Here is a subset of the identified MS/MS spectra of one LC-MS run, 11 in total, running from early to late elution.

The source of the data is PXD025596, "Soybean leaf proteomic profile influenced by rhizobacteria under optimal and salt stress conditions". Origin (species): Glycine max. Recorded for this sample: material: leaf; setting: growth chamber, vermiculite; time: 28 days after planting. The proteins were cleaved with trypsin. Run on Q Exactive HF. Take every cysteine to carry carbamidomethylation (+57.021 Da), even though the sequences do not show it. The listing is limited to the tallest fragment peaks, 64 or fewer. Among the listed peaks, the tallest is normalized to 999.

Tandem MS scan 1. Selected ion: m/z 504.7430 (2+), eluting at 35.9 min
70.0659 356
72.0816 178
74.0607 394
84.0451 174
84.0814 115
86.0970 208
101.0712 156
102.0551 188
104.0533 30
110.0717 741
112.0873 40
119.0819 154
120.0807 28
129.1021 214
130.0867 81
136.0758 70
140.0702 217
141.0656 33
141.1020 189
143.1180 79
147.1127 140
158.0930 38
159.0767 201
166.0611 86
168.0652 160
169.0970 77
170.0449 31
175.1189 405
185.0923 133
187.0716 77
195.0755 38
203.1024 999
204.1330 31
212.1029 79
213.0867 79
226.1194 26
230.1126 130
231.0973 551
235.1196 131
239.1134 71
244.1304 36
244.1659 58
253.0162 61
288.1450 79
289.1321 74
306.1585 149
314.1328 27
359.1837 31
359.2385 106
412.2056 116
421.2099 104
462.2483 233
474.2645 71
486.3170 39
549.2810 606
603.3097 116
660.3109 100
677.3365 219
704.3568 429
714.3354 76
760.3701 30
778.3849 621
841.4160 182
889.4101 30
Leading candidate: TETQSGVMR, secure, 99%
Peak assignments:
72.08: immonium V
74.06: a1+
84.05: immonium E-H2O
101.07: immonium Q
102.06: immonium E
104.05: immonium M
112.09: immonium R-NH3
158.09: y1-NH3+
175.12: y1+
203.10: a2+
212.10: internal-TQ-H2O
213.09: b2-H2O+
226.12: internal-SGV-H2O
230.11: internal-TQ
231.10: b2+
244.13: internal-SGV
289.13: y2-NH3+
306.16: y2+
314.13: b3-H2O+
462.25: y4+
549.28: y5+
660.31: y6-NH3+
677.34: y6+
760.37: y7-H2O+
778.38: y7+
889.41: y8-H2O+
Likely also present: APHTEDAIR [z=2] - b2+ 169.10, y3+ 359.24, y4+ 474.26, y5+ 603.31, y6+ 704.36, y7+ 841.42

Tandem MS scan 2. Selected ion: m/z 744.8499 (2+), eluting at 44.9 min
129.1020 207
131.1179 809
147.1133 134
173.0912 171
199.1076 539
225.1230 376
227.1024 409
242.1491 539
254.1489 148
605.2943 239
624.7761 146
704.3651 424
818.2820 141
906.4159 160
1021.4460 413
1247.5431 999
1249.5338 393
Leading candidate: LQPEDSDVSQQSR, probable, 90%
Peak assignments:
199.11: internal-PE-CO
225.12: b2-NH3+
227.10: internal-PE
242.15: b2+
605.29: y5+
704.37: y6+
906.42: y8+
1021.45: y9+
1247.54: y11+

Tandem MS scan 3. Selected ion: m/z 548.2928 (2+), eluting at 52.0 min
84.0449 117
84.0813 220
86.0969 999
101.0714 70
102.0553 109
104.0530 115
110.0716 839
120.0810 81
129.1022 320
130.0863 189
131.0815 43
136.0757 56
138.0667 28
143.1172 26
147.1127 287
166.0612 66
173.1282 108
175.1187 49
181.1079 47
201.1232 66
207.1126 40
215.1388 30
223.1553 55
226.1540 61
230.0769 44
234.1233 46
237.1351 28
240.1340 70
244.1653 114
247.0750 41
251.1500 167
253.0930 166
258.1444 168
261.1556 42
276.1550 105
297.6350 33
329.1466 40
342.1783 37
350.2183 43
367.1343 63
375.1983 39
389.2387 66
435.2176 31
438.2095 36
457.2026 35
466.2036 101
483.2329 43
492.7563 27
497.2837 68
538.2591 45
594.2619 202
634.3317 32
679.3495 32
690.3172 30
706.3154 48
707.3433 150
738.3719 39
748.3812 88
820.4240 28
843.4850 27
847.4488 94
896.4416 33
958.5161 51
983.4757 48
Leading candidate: HDNVQILEK, secure, 99%
Peak assignments:
84.04: immonium E-H2O
84.08: immonium K-NH3
86.10: immonium L/I
101.07: immonium Q
102.06: immonium E
110.07: immonium H
129.10: y1-H2O+
130.09: y1-NH3+
147.11: y1+
230.08: internal-DN
253.09: b2+
258.14: y2-H2O+
276.16: y2+
297.64: b5++
329.15: internal-DNV
342.18: internal-NVQ
367.13: b3+
389.24: y3+
438.21: a4+
457.20: internal-DNVQ
466.20: b4+
594.26: b5+
679.35: a6+
690.32: b6-NH3+
707.34: b6+
820.42: b7+
843.49: y7+
958.52: y8+

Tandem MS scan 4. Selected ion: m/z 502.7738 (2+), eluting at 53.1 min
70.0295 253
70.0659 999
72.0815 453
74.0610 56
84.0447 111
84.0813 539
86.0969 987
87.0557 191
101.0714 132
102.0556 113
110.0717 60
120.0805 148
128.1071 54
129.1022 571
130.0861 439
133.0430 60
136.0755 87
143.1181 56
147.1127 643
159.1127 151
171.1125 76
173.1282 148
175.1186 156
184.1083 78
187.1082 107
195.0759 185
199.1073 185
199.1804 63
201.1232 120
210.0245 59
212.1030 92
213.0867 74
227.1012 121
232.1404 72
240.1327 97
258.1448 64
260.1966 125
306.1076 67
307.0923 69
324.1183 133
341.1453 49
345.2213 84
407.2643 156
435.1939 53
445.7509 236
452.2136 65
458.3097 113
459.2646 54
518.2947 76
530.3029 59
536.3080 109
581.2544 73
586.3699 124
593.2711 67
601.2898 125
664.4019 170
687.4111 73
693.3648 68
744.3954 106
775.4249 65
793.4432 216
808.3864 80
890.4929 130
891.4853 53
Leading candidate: NPEKEFLK, secure, 99%
Peak assignments:
70.07: immonium P
84.04: immonium E-H2O
84.08: immonium K-NH3
86.10: immonium L/I
87.06: a1+
102.06: immonium E
120.08: immonium F
129.10: y1-H2O+
130.09: y1-NH3+
147.11: y1+
184.11: a2+
195.08: b2-NH3+
199.11: internal-PE-CO
212.10: b2+
227.10: internal-PE
240.13: internal-EK-H2O
258.14: internal-EK
260.20: y2+
324.12: b3-NH3+
341.15: b3+
407.26: y3+
445.75: y7++
452.21: b4-NH3+
518.29: y4-H2O+
536.31: y4+
581.25: b5-NH3+
664.40: y5+
744.40: internal-PEKEFL
793.44: y6+
890.49: y7+

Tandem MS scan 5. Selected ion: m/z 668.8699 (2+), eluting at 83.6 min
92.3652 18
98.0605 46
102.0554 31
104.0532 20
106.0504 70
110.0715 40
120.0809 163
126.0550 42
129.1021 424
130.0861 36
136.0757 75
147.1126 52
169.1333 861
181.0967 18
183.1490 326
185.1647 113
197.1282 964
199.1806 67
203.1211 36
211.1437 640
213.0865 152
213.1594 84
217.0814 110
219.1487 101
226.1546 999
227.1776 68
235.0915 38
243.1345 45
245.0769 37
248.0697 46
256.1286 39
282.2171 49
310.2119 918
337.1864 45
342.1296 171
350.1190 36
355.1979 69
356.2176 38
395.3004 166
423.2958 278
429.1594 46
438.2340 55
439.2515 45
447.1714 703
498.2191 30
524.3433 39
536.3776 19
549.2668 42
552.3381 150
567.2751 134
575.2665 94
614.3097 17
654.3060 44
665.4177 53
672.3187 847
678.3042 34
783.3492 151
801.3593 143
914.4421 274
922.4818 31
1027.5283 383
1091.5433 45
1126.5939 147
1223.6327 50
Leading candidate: IPVILEPKPDES, secure, 99%
Peak assignments:
102.06: immonium E
106.05: y1+
169.13: internal-PV-CO
183.15: a2+
185.16: internal-VI-CO
197.13: internal-PV
211.14: b2+
213.09: internal-PD
213.16: internal-VI
217.08: y2-H2O+
226.15: internal-PK
235.09: y2+
243.13: internal-LE
245.08: internal-DE
282.22: a3+
310.21: b3+
337.19: internal-EPK-H2O
342.13: internal-PDE
350.12: y3+
355.20: internal-EPK
356.22: internal-ILE
395.30: a4+
423.30: b4+
429.16: y4-H2O+
438.23: internal-PKPD
447.17: y4+
536.38: b5+
552.34: internal-PVILE
567.28: internal-PKPDE
575.27: y5+
654.31: y6-H2O+
665.42: b6+
672.32: y6+
783.35: y7-H2O+
801.36: y7+
914.44: y8+
1027.53: y9+
1126.59: y10+

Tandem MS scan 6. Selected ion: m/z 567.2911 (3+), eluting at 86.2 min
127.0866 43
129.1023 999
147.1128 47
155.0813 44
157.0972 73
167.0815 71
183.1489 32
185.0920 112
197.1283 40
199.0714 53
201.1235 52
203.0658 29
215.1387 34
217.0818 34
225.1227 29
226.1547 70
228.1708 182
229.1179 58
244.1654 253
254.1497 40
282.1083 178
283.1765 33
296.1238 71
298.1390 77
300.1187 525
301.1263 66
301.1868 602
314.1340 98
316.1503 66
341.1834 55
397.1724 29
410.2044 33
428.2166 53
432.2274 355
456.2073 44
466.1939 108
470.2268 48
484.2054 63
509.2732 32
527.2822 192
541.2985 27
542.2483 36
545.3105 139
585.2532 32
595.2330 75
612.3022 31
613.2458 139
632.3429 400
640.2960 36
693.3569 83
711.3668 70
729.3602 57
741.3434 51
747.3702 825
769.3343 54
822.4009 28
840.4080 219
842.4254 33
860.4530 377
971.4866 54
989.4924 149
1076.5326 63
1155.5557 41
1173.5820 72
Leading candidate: VKPSDPSELDSLMGPK, secure, 99%
Peak assignments:
127.09: internal-GP-CO
129.10: y1-H2O+
147.11: y1+
155.08: internal-GP
157.10: internal-PS-CO
167.08: internal-PS-H2O
185.09: internal-PS
199.07: internal-SE-H2O
201.12: internal-SL
203.07: internal-SD
217.08: internal-SE
226.15: y2-H2O+
228.17: b2+
229.12: internal-LD
244.17: y2+
282.11: internal-PSD-H2O
283.18: y3-H2O+
296.12: internal-PSE-H2O
298.14: internal-LDS-H2O
300.12: internal-PSD
301.19: y3+
314.13: internal-PSE
316.15: internal-LDS
397.17: internal-PSDP
428.22: internal-KPSD
432.23: y4+
484.21: internal-PSDPS
509.27: b5-H2O+
527.28: b5+
542.25: internal-PSELD
545.31: y5+
613.25: internal-PSDPSE
632.34: y6+
693.36: b7-H2O+
711.37: b7+
729.36: y7-H2O+
747.37: y7+
822.40: b8-H2O+
840.41: b8+
860.45: y8+
971.49: y9-H2O+
989.49: y9+
1076.53: y10+
1155.56: b11+
1173.58: y11+

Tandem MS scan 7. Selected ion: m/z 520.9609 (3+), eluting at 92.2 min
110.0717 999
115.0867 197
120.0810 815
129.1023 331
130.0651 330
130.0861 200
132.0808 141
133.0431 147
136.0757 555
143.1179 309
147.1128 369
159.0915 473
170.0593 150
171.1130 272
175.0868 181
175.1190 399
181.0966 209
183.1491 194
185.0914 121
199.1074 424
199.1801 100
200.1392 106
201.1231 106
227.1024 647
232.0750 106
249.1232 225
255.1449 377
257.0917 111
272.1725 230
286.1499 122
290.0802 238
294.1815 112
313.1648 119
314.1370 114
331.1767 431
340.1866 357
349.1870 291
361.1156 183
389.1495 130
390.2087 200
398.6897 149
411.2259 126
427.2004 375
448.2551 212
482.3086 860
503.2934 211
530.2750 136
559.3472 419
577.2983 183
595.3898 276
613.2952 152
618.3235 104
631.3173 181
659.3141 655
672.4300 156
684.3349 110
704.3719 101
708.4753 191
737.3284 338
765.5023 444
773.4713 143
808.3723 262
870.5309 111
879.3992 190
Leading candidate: REPFEHGLLPIPR, secure, 99%
Peak assignments:
110.07: immonium H
120.08: immonium F
175.12: y1+
255.14: y2-NH3+
272.17: y2+
286.15: b2+
398.69: b6++
427.20: b7++
482.31: y4+
530.28: b4+
595.39: y5+
631.32: a5+
659.31: b5+
708.48: y6+
765.50: y7+

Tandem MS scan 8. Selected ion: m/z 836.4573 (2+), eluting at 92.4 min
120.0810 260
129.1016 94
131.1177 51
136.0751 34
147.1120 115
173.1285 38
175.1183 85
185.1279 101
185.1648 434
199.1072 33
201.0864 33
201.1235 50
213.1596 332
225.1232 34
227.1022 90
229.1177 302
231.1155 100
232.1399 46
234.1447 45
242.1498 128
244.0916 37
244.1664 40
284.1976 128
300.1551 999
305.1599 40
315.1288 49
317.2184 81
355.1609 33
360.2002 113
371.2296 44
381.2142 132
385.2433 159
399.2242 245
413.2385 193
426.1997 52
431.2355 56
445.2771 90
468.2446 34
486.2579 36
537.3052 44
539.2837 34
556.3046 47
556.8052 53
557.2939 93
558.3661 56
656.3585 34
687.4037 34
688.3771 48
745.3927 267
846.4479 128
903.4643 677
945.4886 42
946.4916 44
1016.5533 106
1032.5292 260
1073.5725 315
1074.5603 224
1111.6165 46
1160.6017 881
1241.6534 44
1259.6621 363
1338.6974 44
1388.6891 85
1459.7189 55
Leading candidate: IDALVSGIGTGGSIAGAGR, secure, 99%
Peak assignments:
175.12: y1+
185.13: internal-AL
185.16: internal-LV-CO
201.12: a2+
213.16: internal-LV
229.12: b2+
232.14: y2+
242.15: internal-IAG
284.20: internal-ALV
300.16: b3+
360.20: y4+
371.23: internal-ALVS
385.24: a4+
399.22: internal-DALV
413.24: b4+
431.24: y5+
656.36: b7+
688.38: y8+
745.39: y9+
846.45: y10+
903.46: y11+
1016.55: y12+
1073.57: y13+
1160.60: y14+
1259.66: y15+

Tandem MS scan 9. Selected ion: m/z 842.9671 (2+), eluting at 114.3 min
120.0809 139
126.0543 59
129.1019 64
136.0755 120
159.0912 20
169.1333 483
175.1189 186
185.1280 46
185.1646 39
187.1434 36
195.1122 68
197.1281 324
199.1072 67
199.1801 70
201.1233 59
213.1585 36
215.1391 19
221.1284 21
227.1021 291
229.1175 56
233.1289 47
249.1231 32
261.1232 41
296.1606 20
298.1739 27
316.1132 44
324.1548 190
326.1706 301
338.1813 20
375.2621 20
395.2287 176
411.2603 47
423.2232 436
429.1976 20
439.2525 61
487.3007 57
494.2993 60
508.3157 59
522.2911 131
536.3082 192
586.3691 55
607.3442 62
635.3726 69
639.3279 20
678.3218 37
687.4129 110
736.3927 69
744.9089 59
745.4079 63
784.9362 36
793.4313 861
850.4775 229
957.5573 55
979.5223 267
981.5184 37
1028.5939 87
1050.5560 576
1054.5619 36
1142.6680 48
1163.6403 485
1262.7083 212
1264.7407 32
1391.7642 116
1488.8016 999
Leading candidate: VPPEVIAEYTVQALR, secure, 99%
Peak assignments:
136.08: immonium Y
169.13: a2+
175.12: y1+
185.13: internal-IA
185.16: internal-VI-CO
195.11: internal-PP
197.13: b2+
199.11: internal-PE-CO
201.12: internal-TV
213.16: internal-VI
227.10: internal-PE
229.12: internal-EV
324.15: internal-PPE
326.17: internal-PEV
395.23: a4+
423.22: b4+
439.25: internal-PEVI
487.30: y4+
494.30: a5+
522.29: b5+
536.31: internal-PPEVI
586.37: y5+
607.34: internal-PPEVIA
635.37: b6+
687.41: y6+
736.39: y13-NH3++
744.91: y13++
745.41: y13++ isotope
793.43: y14++
850.48: y7+
979.52: y8+
1050.56: y9+
1163.64: y10+
1262.71: y11+
1488.80: y13+

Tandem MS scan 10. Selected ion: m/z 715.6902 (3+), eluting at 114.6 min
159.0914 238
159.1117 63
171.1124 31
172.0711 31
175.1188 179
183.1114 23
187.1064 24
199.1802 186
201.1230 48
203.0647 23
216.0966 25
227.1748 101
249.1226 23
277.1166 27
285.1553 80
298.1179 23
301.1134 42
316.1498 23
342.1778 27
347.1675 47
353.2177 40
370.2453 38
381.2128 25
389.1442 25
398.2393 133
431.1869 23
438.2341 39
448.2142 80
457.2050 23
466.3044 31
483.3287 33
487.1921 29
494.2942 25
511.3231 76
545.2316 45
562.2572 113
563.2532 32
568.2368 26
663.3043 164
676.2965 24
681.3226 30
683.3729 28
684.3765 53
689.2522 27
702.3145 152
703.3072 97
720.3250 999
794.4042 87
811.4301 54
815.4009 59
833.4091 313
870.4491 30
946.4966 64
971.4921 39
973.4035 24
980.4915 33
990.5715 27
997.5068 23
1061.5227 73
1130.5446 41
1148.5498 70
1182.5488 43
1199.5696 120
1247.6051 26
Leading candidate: IIGNIGDQWSDLLGTNTGDR, secure, 99%
Peak assignments:
159.09: immonium W
171.11: internal-IG
172.07: internal-GN
175.12: y1+
199.18: a2+
203.06: internal-SD
216.10: y4-NH3++
227.17: b2+
285.16: internal-IGN
301.11: internal-GDQ
316.15: internal-SDL
342.18: internal-GNIG
347.17: y3+
370.25: a4+
381.21: b4-NH3+
389.14: internal-WSD
398.24: b4+
431.19: y4-NH3+
448.21: y4+
483.33: a5+
487.19: internal-GDQW
494.29: b5-NH3+
511.32: b5+
545.23: y5-NH3+
562.26: y5+
663.30: y6+
683.37: b7+
702.31: y7-H2O+
720.33: y7+
794.40: b8-NH3+
811.43: b8+
815.40: y8-H2O+
833.41: y8+
946.50: y9+
980.49: b9-NH3+
997.51: b9+
1061.52: y10+
1130.54: y11-H2O+
1148.55: y11+
1182.55: b11-NH3+
1199.57: b11+

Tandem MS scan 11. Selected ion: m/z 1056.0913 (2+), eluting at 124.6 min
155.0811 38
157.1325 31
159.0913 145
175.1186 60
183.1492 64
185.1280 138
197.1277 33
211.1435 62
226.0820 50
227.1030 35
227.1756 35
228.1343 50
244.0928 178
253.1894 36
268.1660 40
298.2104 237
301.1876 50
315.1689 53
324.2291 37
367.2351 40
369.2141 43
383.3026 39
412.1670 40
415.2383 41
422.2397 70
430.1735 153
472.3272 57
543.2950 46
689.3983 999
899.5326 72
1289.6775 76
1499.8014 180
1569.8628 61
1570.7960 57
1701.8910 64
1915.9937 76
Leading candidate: LAILNSPLTDSSPIPGLFQK, probable, 90%
Peak assignments:
155.08: internal-PG
157.13: a2+
183.15: internal-PL-CO
185.13: b2+
211.14: internal-PL
227.18: internal-IL
228.13: internal-LN
268.17: internal-IPG
298.21: b3+
422.24: y3+
543.30: internal-PGLFQ
689.40: y6+
899.53: y8+
1289.68: y12+
1499.80: y14+